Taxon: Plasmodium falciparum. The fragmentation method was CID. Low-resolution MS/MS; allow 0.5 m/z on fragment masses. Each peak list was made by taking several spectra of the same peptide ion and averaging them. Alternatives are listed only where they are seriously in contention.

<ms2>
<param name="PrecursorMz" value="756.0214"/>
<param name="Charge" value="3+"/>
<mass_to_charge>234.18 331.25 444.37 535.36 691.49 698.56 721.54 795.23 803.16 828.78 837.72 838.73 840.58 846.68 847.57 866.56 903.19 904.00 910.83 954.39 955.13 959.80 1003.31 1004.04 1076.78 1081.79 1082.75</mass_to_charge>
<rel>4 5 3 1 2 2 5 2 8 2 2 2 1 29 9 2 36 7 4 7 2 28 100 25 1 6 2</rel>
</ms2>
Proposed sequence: NFSLISNSMTS[Phospho]NELLEMKK
Confidence in the match: 0.25
Competing matches: NFSLISNS[Phospho]MTSNELLEMKK (0.25); NFSLIS[Phospho]NSMTSNELLEMKK (0.20); NFSLISNSMT[Phospho]SNELLEMKK (0.15)
From protein: Multidrug resistance protein 1 (PF3D7_0523000, Q7K6A5)
Location: 504-522
Protein's organism: Plasmodium falciparum
Peak identities (first sequence):
m/z 535.36: y4
m/z 803.16: y13^2
m/z 846.68: y14^2 +S
m/z 903.19: y15^2 +I
m/z 959.80: y16^2 +L
m/z 1003.31: y17^2 +S
m/z 910.83: y16-H3PO4^2
m/z 954.39: y17-H3PO4^2
m/z 331.25: b3-H2O
m/z 444.37: b4-H2O
m/z 234.18: a2